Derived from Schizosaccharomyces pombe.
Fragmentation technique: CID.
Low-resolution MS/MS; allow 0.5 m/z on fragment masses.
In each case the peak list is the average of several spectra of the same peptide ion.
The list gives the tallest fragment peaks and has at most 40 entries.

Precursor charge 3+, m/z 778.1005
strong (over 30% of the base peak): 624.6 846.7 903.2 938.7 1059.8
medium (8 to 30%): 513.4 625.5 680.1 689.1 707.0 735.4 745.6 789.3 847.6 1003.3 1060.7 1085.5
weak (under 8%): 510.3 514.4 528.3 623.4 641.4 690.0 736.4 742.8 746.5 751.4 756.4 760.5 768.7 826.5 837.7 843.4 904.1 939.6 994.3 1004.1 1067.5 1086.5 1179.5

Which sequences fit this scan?
TLLEAIDSIEPPARPTDKPLR
Probability correct: 99%

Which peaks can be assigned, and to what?
513.4: y4, 826.5: y7, 624.6: y11^2, 689.1: y12^2, 745.6: y13^2, 789.3: y14^2, 846.7: y15^2, 903.2: y16^2, 938.7: y17^2, 1003.3: y18^2, 1059.8: y19^2, 707.0: y19^3, 528.3: b5, 641.4: b6, 756.4: b7, 843.4: b8, 1085.5: b10, 680.1: y12-H2O^2, 510.3: b5-H2O, 623.4: b6-H2O, 514.4: y4 13C, 1086.5: b10 13C